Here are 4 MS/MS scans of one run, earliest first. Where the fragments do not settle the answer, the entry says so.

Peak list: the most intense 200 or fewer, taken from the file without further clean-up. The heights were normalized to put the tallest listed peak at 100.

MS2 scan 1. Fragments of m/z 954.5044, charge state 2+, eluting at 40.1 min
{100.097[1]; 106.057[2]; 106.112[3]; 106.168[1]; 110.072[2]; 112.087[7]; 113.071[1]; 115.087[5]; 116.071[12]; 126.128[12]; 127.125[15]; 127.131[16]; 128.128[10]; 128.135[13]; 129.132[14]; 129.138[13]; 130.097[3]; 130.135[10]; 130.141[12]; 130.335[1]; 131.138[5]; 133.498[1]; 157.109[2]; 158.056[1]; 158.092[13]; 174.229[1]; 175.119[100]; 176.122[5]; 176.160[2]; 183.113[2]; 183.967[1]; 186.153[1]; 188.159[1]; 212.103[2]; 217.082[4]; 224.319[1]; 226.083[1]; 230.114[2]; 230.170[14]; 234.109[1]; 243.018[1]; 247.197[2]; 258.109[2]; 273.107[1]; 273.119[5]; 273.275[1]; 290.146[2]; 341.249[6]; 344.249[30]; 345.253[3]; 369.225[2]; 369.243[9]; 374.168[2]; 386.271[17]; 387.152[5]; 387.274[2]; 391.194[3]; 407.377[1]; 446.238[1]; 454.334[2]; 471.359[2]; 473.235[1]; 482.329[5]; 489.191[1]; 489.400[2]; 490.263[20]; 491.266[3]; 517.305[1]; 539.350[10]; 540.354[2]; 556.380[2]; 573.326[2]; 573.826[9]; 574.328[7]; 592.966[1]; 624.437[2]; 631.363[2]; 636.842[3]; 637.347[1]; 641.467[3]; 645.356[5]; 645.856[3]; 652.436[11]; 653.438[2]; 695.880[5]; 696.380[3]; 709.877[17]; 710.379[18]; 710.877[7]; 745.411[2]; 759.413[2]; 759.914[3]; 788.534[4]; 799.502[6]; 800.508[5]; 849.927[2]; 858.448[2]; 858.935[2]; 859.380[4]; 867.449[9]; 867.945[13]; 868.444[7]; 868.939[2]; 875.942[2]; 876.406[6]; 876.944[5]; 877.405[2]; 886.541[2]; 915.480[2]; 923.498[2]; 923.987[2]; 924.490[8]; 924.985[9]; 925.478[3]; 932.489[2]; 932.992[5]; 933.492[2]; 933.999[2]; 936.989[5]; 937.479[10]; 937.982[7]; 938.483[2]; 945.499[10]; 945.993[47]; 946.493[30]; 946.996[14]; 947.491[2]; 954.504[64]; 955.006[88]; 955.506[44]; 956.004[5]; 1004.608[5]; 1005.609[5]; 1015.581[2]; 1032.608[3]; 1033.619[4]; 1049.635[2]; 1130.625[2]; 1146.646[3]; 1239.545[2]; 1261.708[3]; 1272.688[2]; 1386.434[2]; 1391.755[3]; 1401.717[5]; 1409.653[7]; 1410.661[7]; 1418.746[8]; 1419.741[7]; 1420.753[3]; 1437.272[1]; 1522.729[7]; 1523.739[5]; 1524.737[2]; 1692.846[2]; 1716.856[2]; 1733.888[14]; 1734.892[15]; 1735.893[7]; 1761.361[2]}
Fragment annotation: y1 +R 175.119, y2 +D 290.146, y3 +T 391.194, y4 +V 490.263, y7 +NE[Methyl]E 876.406, y10 +FSE 1239.545, y12 +GI 1409.653, y13 +I 1522.729, b1 +[TMT6plex]-R 386.271, b3 +IG 556.380, b7 1032.608, b8 +N 1146.646, b8^2 573.826, b9^2 +E[Methyl] 645.356, b10 +E 1418.746, b10^2 709.877, b11^2 +V 759.413, b13 +TD 1733.888, b13^2 867.449, y1-H2O 157.109, y1-NH3 158.092, y2-NH3 273.119, y3-NH3 374.168, y4-NH3 473.235, y7-NH3 859.380, b2-NH3 482.329, b3-NH3 539.350, b4-NH3 652.436, b5-NH3 799.502, b6-NH3 886.541, b7-NH3 1015.581, b9-NH3 1272.688, b9-NH3^2 636.842, b10-NH3 1401.717, b13-NH3 1716.856, b13-H2O^2 858.448, b13-NH3^2 858.935, a2 471.359, a7 1004.608, precursor-H2O^2 945.499, precursor-NH3^2 945.993, precursor^2 954.504, internal-SE 217.082, internal-NE[Methyl]-CO 230.114, internal-NE[Methyl] 258.109, internal-E[Methyl]E 273.107, internal-ENE[Methyl] 387.152, R-NH3 immonium 112.087, tag ion 230.170, reporter 126.128, reporter 127.125, reporter 127.131, reporter 128.128, reporter 128.135, reporter 129.132, reporter 129.138, reporter 130.135, reporter 130.141, reporter 131.138, y1 iso1 176.122, b1 iso1 387.274, y4 iso1 491.266, b3-NH3 iso1 540.354, b8^2 iso1 574.328, b9-NH3^2 iso1 637.347, b9^2 iso1 645.856, b4-NH3 iso1 653.438, b10^2 iso1 710.379, b10^2 iso2 710.877, b11^2 iso1 759.914, b5-NH3 iso1 800.508, b13^2 iso1 867.945, b13^2 iso2 868.444, b13^2 iso3 868.939, y7 iso1 877.405, precursor-NH3^2 iso1 946.493, precursor-NH3^2 iso2 946.996, precursor-NH3^2 iso3 947.491, precursor^2 iso1 955.006, precursor^2 iso2 955.506, precursor^2 iso3 956.004, a7 iso1 1005.609, b7 iso1 1033.619, y12 iso1 1410.661, b10 iso1 1419.741, b10 iso2 1420.753, y13 iso1 1523.739, y13 iso2 1524.737, b13 iso1 1734.892, b13 iso2 1735.893
Candidates, best first:
* [TMT6plex]-RIGIFSENE[Methyl]EVTDR 0.90
Mods: a TMT 6/10/11-plex tag on the N-terminus and methylation on E9; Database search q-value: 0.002; Source protein: Sarcoplasmic/endoplasmic reticulum calcium ATPase 1 (Atp2a1, Q8R429); Location: 638-651

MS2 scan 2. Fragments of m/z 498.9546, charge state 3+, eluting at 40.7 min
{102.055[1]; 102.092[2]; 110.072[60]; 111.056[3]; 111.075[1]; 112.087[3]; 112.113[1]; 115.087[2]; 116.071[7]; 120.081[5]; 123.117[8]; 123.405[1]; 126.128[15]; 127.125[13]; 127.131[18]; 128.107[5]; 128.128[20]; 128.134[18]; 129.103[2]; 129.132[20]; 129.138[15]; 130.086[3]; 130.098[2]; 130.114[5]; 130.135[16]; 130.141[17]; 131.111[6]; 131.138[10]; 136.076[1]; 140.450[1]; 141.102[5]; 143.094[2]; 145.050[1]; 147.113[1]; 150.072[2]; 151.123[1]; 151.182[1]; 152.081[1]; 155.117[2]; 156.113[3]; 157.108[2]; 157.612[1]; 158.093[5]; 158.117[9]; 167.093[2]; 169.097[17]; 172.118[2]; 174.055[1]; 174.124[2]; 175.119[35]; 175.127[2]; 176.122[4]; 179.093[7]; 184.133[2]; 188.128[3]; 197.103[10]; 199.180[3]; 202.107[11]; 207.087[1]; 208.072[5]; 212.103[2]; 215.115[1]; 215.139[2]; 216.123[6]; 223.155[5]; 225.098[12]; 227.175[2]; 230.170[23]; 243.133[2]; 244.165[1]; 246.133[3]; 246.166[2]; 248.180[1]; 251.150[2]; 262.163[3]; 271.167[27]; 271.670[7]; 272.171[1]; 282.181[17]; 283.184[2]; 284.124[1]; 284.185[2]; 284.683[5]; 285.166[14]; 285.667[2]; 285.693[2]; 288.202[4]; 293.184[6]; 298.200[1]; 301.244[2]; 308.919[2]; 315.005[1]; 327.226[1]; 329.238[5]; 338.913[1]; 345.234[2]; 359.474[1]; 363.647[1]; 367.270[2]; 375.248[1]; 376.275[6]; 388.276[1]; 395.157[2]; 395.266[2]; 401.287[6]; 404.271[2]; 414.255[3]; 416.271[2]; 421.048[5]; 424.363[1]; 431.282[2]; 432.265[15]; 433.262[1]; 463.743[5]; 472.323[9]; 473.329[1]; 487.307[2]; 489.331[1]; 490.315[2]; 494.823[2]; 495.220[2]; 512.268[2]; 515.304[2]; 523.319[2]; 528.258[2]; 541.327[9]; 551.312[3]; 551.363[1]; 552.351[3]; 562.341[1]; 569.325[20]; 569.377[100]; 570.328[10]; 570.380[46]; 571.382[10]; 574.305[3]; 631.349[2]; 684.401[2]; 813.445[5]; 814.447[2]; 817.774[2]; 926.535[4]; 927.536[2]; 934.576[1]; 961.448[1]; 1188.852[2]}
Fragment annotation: y1 +R 175.119, y2 +I 288.202, y3 +L 401.287, y4 +A 472.323, y5 +P 569.377, y6 +D 684.401, y7 +E 813.445, y8 +I 926.535, b1 +[TMT6plex]-V 329.238, b2 +S 416.271, b3 +H[Oxidation] 569.325, b3^2 285.166, b6^2 +IED 463.743, b7^2 +P 512.268, y1-H2O 157.108, y1-NH3 158.093, y5-NH3 552.351, b3-H2O 551.312, a1 301.244, a2 388.276, a3 541.327, internal-PA-CO 141.102, internal-PA 169.097, internal-LI-CO 199.180, internal-IE-CO 215.139, internal-LI 227.175, internal-IE 243.133, internal-PAL 282.181, internal-DPA 284.124, internal-PALI 395.266, E immonium 102.055, H immonium 110.072, R-NH3 immonium 112.087, tag ion 230.170, reporter 126.128, reporter 127.125, reporter 127.131, reporter 128.128, reporter 128.134, reporter 129.132, reporter 129.138, reporter 130.135, reporter 130.141, reporter 131.138, H immonium iso1 111.075, y1 iso1 176.122, internal-PAL iso1 283.184, b3^2 iso1 285.667, y4 iso1 473.329, b3 iso1 570.328, y5 iso1 570.380, y5 iso2 571.382, y7 iso1 814.447, y8 iso1 927.536
Candidates, best first:
* [TMT6plex]-VSH[Oxidation]IEDPALIR 0.35

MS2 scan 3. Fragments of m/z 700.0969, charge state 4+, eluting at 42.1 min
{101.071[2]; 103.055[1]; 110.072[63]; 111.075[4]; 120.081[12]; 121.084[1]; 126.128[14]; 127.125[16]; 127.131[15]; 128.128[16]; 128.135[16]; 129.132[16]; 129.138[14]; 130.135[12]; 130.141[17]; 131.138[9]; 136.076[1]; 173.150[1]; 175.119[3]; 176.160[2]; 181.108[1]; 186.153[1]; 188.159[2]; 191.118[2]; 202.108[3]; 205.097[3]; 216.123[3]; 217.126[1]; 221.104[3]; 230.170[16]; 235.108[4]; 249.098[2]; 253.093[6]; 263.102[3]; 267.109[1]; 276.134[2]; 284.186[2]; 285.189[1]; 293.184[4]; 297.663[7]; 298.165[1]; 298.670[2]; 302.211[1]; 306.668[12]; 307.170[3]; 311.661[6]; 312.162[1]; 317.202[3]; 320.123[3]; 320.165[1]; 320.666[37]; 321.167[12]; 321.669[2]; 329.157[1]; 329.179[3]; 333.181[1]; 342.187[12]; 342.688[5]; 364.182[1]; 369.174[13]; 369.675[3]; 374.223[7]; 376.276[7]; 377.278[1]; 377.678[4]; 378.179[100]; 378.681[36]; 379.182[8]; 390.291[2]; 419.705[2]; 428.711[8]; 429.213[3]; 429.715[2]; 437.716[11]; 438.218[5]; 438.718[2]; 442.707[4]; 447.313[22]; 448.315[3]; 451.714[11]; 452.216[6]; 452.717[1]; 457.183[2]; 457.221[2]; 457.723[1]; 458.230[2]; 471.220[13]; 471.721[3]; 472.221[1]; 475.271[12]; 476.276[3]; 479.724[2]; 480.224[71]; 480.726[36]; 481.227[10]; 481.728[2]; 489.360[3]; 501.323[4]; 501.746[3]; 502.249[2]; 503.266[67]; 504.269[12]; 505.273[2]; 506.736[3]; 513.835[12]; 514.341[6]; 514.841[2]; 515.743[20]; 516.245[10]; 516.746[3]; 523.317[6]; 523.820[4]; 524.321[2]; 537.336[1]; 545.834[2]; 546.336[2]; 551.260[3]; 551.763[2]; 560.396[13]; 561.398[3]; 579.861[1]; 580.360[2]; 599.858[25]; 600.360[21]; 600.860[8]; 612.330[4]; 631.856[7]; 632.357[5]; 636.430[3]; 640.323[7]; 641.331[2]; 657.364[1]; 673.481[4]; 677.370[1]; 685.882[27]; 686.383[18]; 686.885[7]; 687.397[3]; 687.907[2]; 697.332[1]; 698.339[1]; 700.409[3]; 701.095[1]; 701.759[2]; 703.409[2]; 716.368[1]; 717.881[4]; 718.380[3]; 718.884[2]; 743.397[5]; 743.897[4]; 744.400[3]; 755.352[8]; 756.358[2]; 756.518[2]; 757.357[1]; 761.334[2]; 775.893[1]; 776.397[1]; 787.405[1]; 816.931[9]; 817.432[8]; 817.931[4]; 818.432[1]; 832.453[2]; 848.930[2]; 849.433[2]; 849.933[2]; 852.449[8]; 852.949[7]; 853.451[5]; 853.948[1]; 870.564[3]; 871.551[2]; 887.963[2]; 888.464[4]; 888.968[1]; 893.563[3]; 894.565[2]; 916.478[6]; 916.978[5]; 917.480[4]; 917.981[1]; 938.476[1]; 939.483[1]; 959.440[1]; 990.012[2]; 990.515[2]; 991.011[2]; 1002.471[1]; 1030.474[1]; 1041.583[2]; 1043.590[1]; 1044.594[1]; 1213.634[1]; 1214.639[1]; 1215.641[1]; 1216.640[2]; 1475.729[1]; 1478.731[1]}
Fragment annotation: no ion series assigned
Candidates, best first: unassigned

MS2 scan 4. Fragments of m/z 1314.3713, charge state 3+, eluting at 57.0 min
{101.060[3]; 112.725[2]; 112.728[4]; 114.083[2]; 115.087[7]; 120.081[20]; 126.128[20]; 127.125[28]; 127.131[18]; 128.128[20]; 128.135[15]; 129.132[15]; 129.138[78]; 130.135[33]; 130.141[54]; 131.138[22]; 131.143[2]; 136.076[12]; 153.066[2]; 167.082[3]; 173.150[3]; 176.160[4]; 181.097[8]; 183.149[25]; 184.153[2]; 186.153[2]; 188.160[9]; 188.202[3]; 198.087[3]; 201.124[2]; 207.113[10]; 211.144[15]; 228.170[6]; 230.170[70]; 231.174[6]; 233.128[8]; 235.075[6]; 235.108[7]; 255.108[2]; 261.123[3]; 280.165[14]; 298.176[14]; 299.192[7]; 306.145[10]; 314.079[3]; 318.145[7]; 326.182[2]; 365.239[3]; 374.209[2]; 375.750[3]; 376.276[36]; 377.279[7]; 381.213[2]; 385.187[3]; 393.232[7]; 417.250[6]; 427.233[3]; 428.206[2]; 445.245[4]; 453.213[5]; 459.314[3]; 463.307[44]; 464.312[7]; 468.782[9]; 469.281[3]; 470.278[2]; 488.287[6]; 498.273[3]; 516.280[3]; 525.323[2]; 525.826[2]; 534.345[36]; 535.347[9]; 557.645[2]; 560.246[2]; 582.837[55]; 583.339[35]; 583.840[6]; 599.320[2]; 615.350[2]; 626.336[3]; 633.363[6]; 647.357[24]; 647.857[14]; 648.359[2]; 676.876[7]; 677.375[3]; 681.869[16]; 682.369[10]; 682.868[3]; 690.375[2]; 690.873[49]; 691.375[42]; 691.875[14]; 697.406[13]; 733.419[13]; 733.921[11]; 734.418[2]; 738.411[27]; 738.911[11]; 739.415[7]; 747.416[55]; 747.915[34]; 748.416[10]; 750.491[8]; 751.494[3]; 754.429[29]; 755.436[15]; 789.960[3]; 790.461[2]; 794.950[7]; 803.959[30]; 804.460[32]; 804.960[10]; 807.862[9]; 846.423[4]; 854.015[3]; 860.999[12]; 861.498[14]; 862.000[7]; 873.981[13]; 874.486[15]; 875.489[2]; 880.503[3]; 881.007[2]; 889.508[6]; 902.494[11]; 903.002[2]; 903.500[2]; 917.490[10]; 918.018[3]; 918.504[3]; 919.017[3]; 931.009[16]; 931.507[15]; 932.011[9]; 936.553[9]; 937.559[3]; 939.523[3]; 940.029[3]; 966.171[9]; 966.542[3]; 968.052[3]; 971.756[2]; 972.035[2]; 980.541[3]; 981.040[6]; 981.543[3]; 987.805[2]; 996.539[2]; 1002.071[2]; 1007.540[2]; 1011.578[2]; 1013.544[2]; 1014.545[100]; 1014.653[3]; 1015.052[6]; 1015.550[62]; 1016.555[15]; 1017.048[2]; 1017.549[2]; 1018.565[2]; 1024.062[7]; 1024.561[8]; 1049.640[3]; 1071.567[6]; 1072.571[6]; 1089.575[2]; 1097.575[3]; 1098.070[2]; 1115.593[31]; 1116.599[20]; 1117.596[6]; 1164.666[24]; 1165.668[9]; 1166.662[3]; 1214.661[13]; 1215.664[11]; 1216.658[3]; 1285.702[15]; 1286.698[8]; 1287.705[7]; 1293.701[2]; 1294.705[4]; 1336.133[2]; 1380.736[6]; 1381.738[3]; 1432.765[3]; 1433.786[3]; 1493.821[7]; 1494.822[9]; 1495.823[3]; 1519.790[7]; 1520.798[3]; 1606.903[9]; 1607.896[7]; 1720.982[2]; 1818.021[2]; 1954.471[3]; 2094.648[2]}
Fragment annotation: y1 +K[TMT6plex] 376.276, y2 +S 463.307, y3 +A 534.345, y4 +Y 697.406, y5 +G 754.429, y6 +Y 917.490, y7 +P 1014.545, y8 +T 1115.593, y9 +V 1214.661, y10 +A 1285.702, y11 +F 1432.765, y12 +S 1519.790, b1 +[TMT6plex]-Y 393.232, b2 +K[TMT6plex] 750.491, b2^2 375.750, b4 +GE 936.553, b4^2 468.782, b5 +L 1049.640, b5^2 525.323, b6 +D 1164.666, b6^2 582.837, b7 +E 1293.701, b7^2 647.357, b8 +S 1380.736, b8^2 690.873, b9 +L 1493.821, b9^2 747.416, b10 +L 1606.903, b10^2 803.959, y7-H2O 996.539, y8-H2O 1097.575, y9-NH3^2 599.320, b8-H2O^2 681.869, b9-H2O^2 738.411, b10-H2O^2 794.950, a1 365.239, internal-PL-CO 183.149, internal-SL 201.124, internal-SF-CO 207.113, internal-PL 211.144, internal-PY-CO 233.128, internal-SM[Oxidation] 235.075, internal-SF 235.108, internal-PY 261.123, internal-PLS-H2O 280.165, internal-PLS 298.176, internal-SFA 306.145, internal-PYG 318.145, internal-PLSF 445.245, internal-PLSFA 516.280, internal-PLSFAV 615.350, F immonium 120.081, Y immonium 136.076, tag ion 230.170, reporter 126.128, reporter 127.125, reporter 127.131, reporter 128.128, reporter 128.135, reporter 129.132, reporter 129.138, reporter 130.135, reporter 130.141, reporter 131.138, reporter 131.143, internal-PL-CO iso1 184.153, tag ion iso1 231.174, y1 iso1 377.279, y2 iso1 464.312, b4^2 iso1 469.281, b5^2 iso1 525.826, y3 iso1 535.347, b6^2 iso1 583.339, b6^2 iso2 583.840, b7^2 iso1 647.857, b7^2 iso2 648.359, b8-H2O^2 iso1 682.369, b8-H2O^2 iso2 682.868, b8^2 iso1 691.375, b8^2 iso2 691.875, b9-H2O^2 iso1 738.911, b9-H2O^2 iso2 739.415, b9^2 iso1 747.915, b9^2 iso2 748.416, b2 iso1 751.494, y5 iso1 755.436, b10^2 iso1 804.460, b10^2 iso2 804.960, b4 iso1 937.559, y7 iso1 1015.550, y7 iso2 1016.555, y8 iso1 1116.599, y8 iso2 1117.596, b6 iso1 1165.668, b6 iso2 1166.662, y9 iso1 1215.664, y9 iso2 1216.658, y10 iso1 1286.698, y10 iso2 1287.705, b7 iso1 1294.705, b8 iso1 1381.738, b9 iso1 1494.822, b9 iso2 1495.823, y12 iso1 1520.798, b10 iso1 1607.896
Candidates, best first:
* [TMT6plex]-YK[TMT6plex]GELDESLLRGGVSM[Oxidation]PLSFAVTPYGYASK[TMT6plex] as its M+2 isotope 0.80
* [TMT6plex]-YK[TMT6plex]GELDESLLRGGVSMP[Oxidation]LSFAVTPYGYASK[TMT6plex] as its M+2 isotope 0.10
Source protein: Myomesin-1 (Myom1, Q62234); Location: 353-382

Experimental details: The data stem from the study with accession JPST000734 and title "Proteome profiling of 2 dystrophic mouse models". The sample was taken from Mus musculus. Sample conditions: strain: C57BL/6 background; material: tibialis anterior muscle; health: mixed: healthy and Duchenne muscular dystrophy models; multiplexed genotypes: wild type, mdx, mdx52 (3 mice each); fraction: IEF fraction 64. Digestion: trypsin. Tandem mass spectra were obtained on Q Exactive by means of HCD fragmentation.